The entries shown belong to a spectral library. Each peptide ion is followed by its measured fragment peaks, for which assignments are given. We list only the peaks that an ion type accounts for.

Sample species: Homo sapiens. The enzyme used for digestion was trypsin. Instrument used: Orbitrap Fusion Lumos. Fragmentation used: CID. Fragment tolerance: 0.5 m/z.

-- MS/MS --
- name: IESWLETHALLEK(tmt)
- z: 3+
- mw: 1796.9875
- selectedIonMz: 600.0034
1180.60, 19 [b10]
1068.52, 9 [b9 iso1]
1067.50, 12 [b9]
778.66, 100 [y11++]
735.38, 12 [y10++]
712.20, 66 [b12++]
647.62, 90 [b11++]
642.18, 19 [y9++]
638.57, 13 [b11-H2O++]
619.41, 25 [y3 iso1]
618.41, 53 [y3]
594.20, 20 [parent-H2O+++]
590.71, 31 [b10++]
585.54, 13 [y8++]
534.43, 25 [b9++]
520.61, 9 [y7++]
506.29, 29 [y2 iso1]
505.30, 89 [y2]
377.29, 9 [y1 iso1]
376.22, 57 [y1]
309.80, 19 [y3++]
243.11, 15 [b2]
215.12, 9 [a2]
Est. probability: 99%